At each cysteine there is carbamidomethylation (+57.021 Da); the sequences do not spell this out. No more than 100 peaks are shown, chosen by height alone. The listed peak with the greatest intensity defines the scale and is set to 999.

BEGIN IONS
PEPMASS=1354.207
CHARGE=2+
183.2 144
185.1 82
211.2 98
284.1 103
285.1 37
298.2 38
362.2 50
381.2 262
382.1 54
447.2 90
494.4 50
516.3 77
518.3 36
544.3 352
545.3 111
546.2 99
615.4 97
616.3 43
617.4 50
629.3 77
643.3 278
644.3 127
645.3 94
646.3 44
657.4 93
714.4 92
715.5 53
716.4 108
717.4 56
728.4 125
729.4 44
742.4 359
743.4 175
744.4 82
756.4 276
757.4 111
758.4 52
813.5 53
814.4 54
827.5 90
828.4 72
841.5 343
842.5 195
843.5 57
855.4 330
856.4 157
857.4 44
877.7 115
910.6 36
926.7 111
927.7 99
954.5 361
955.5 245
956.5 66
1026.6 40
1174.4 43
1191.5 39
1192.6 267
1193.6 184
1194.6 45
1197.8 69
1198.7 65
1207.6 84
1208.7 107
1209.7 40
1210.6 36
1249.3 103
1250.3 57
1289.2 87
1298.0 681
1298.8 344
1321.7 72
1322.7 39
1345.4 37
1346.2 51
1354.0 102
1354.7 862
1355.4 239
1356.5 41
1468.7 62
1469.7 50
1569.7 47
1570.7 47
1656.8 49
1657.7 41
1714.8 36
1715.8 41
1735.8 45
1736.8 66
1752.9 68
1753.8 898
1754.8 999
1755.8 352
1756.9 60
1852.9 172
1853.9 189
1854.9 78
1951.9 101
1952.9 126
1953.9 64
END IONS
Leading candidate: LPPGEYVVVPSTFEPNK[+8.0142]EGDFVLR[+10.0083] [0.99]
Mods: a heavy SILAC label on K17 and a heavy SILAC label on R24; Monoisotopic mass: 2706.4024 Da; Matched intensity: 52%; Bonds covered: 16 of 23; Protein match: Calpain-1 catalytic subunit (CAPN1, P07384); Position in protein: 489-512; Organism: Homo sapiens; Precursor neutral mass: 2706.399 Da
What each peak is: 183.2 [a2] | 185.1 [y1] | 211.2 [b2] | 298.2 [y2] | 494.4 [b5] | 544.3 [y4] | 545.3 [y4 13C] | 629.3 [a6] | 657.4 [b6] | 716.4 [y6] | 717.4 [y6 13C] | 728.4 [a7] | 756.4 [b7] | 757.4 [b7 13C] | 827.5 [a8] | 855.4 [b8] | 856.4 [b8 13C] | 877.7 [y15(2+)] | 954.5 [b9] | 955.5 [b9 13C] | 1192.6 [y10] | 1193.6 [y10 13C] | 1249.3 [y22(2+)] | 1298.0 [y23(2+)] | 1321.7 [y11] | 1322.7 [y11 13C] | 1468.7 [y12] | 1469.7 [y12 13C] | 1569.7 [y13] | 1570.7 [y13 13C] | 1656.8 [y14] | 1657.7 [y14 13C] | 1735.8 [y15-H2O] | 1736.8 [y15-NH3] | 1753.8 [y15] | 1754.8 [y15 13C] | 1852.9 [y16] | 1853.9 [y16 13C] | 1951.9 [y17] | 1952.9 [y17 13C]

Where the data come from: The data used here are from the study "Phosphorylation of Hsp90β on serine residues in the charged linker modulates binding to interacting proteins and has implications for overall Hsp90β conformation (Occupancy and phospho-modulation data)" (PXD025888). Source species: Homo sapiens. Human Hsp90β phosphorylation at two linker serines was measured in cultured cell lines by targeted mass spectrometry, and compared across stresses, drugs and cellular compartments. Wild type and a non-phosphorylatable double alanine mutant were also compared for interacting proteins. MS used: Orbitrap Fusion. Low-resolution MS/MS; allow 0.5 m/z on fragment masses.